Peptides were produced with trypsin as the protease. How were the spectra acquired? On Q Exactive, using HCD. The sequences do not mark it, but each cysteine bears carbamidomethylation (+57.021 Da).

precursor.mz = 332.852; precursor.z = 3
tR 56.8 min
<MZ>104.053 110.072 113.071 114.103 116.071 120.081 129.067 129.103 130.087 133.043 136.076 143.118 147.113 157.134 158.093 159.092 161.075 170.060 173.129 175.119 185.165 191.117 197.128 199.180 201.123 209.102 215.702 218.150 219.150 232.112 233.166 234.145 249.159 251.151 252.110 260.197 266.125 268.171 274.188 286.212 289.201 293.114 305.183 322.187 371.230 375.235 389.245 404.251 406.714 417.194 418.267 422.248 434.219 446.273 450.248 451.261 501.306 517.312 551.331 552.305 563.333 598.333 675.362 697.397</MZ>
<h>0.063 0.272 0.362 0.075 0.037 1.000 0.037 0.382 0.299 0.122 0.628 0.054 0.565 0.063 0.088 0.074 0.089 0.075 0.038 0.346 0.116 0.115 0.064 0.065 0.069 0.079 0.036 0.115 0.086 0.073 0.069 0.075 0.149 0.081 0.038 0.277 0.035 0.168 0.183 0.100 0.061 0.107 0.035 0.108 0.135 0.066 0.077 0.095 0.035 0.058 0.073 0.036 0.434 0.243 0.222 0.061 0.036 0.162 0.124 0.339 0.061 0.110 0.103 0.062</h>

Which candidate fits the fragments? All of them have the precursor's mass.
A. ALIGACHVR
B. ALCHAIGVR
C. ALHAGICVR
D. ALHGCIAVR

Candidate C. The number of matched b and y ions is 3 for A, 3 for B, 8 for C and 5 for D.

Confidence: near certain, 99%
Explained peaks:
y1	175.119
y2	274.188
y3	434.219
y6	675.362
y7++	406.714
b3	322.187
b5	450.248
b6	563.333
y1-NH3	158.093
y3-NH3	417.194
y3-NH3++	209.102
a2	157.134
internal HAG	266.125
imm. H	110.072
imm. C(cam)	133.043